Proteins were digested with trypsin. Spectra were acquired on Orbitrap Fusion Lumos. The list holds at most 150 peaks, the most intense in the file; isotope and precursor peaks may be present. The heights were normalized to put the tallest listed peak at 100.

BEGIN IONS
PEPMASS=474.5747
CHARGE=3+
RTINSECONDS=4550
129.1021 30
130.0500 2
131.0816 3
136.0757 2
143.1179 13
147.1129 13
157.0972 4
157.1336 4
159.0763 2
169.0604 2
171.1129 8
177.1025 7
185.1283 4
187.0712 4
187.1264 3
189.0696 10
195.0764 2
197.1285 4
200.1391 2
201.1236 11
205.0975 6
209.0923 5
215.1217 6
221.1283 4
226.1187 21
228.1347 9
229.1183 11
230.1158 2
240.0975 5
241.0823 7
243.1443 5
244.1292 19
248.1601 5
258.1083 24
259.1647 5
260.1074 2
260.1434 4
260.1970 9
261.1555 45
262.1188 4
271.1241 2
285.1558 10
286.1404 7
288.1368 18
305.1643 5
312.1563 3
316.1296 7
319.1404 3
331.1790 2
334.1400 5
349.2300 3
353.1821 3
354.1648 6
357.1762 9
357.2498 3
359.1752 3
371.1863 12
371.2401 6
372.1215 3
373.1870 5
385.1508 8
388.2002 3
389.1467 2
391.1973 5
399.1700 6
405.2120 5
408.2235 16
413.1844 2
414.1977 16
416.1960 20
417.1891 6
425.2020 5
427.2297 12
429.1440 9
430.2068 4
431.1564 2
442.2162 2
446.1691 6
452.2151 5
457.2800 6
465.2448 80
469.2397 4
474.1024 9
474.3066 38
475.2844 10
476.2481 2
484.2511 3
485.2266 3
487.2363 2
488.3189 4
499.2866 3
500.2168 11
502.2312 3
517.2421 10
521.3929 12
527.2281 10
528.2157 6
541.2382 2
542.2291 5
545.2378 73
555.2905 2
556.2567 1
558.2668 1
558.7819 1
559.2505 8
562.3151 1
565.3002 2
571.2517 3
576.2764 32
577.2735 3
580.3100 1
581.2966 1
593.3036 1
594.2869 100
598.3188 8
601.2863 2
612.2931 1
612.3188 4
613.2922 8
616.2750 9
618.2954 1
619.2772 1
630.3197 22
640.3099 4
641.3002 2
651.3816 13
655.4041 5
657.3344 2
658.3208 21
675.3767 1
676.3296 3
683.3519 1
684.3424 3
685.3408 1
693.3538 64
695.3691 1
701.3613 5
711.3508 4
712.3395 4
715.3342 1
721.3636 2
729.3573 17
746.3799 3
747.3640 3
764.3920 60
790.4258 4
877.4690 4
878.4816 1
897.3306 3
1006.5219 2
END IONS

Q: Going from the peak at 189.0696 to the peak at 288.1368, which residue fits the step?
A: The spacing of 99.0672 matches valine (V), whose residue mass is 99.0684.

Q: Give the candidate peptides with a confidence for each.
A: MGVQEIAVEGFNK (0.99)

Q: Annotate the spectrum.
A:
m/z 129.1021: y1-H2O+
m/z 131.0816: y2++
m/z 143.1179: int(AV-CO)
m/z 147.1129: y1+
m/z 157.0972: int(GV)
m/z 157.1336: int(IA-CO)
m/z 159.0763: int(EG-CO)
m/z 169.0604: int(EG-H2O)
m/z 171.1129: int(AV)
m/z 177.1025: int(GF-CO)
m/z 185.1283: int(IA)
m/z 187.0712: int(EG)
m/z 189.0696: b2+
m/z 200.1391: int(VQ-CO)
m/z 201.1236: int(VE-CO)
m/z 205.0975: int(GF)
m/z 228.1347: int(VQ)
m/z 229.1183: int(VE)
m/z 240.0975: int(QE-H2O)
m/z 243.1443: y2-H2O+
m/z 244.1292: y2-NH3+
m/z 258.1083: int(QE)
m/z 260.1434: a3+
m/z 261.1555: y2+
m/z 262.1188: int(FN)
m/z 285.1558: int(GVQ)
m/z 286.1404: int(VEG)
m/z 288.1368: b3+
m/z 316.1296: int(EGF-H2O)
m/z 319.1404: int(GFN)
m/z 334.1400: int(EGF)
m/z 357.1762: int(VQE)
m/z 388.2002: a4+
m/z 391.1973: y3-NH3+
m/z 399.1700: b4-NH3+
m/z 408.2235: y3+
m/z 414.1977: int(GVQE)
m/z 416.1960: b4+
m/z 465.2448: y4+
m/z 517.2421: a5+
m/z 527.2281: b5-H2O+
m/z 528.2157: b5-NH3+
m/z 545.2378: b5+
m/z 558.7819: y10-H2O++
m/z 576.2764: y5-H2O+
m/z 594.2869: y5+
m/z 640.3099: b6-H2O+
m/z 641.3002: b6-NH3+
m/z 658.3208: b6+
m/z 676.3296: y6-NH3+
m/z 693.3538: y6+
m/z 701.3613: a7+
m/z 711.3508: b7-H2O+
m/z 729.3573: b7+
m/z 746.3799: y7-H2O+
m/z 747.3640: y7-NH3+
m/z 764.3920: y7+
m/z 877.4690: y8+
m/z 1006.5219: y9+